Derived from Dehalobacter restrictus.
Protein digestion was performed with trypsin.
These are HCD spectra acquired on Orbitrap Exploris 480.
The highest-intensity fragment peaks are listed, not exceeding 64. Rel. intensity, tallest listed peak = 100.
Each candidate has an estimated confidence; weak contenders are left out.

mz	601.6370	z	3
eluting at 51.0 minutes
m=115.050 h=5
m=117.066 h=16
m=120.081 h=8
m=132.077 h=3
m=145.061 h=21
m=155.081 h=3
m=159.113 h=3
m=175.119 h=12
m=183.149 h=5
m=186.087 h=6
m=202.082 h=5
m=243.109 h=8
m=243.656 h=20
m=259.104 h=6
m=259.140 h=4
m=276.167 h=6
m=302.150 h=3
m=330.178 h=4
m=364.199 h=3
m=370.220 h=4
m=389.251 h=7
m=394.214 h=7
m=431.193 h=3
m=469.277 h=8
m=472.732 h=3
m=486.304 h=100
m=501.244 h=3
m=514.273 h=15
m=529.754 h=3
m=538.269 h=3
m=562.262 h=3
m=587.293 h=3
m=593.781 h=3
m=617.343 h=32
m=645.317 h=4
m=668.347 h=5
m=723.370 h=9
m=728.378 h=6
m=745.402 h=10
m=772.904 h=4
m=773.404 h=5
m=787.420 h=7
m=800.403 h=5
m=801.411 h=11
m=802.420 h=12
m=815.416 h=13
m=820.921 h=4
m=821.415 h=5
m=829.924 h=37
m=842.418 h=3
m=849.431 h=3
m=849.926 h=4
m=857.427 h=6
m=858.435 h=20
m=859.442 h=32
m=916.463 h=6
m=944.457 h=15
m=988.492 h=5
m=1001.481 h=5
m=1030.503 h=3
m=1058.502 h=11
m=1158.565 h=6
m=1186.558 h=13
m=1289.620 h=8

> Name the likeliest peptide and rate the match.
{"SGGGVRPGFEGGQMPITR": "99%"}

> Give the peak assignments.
internal GG at 115.050, a2 at 117.066, immonium F at 120.081, b2 at 145.061, internal PG at 155.081, y1 at 175.119, internal GQ at 186.087, b3 at 202.082, internal GGQ at 243.109, y4(2+) at 243.656, b4 at 259.104, y2-NH3 at 259.140, y2 at 276.167, internal PGF at 302.150, y6-H2O(2+) at 364.199, internal GGVR at 370.220, y3 at 389.251, internal PGFE at 431.193, y4-NH3 at 469.277, b10(2+) at 472.732, y4 at 486.304, b11(2+) at 501.244, b6 at 514.273, b12(2+) at 529.754, b13(2+) at 593.781, y5 at 617.343, y12(2+) at 645.317, b8 at 668.347, y13(2+) at 723.370, y6-NH3 at 728.378, y6 at 745.402, y14(2+) at 772.904, y14(2+) iso1 at 773.404, a9 at 787.420, y15(2+) at 801.411, y7 at 802.420, b9 at 815.416, y16-H2O(2+) at 820.921, y16-NH3(2+) at 821.415, y16(2+) at 829.924, y8-NH3 at 842.418, y17-H2O(2+) at 849.431, y17-NH3(2+) at 849.926, y17(2+) at 858.435, y8 at 859.442, a10 at 916.463, b10 at 944.457, y9 at 988.492, b11 at 1001.481, a12 at 1030.503, b12 at 1058.502, a13 at 1158.565, b13 at 1186.558, y12 at 1289.620

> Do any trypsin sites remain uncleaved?
Missed cleavages: none.

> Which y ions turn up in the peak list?
y1, y2, y3, y4, y5, y6, y7, y8, y9, y12, y13, y14, y15, y16 and y17.

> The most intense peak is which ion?
That peak, m/z 486.304, is y4: the last 4 residues (PITR), charge 1+.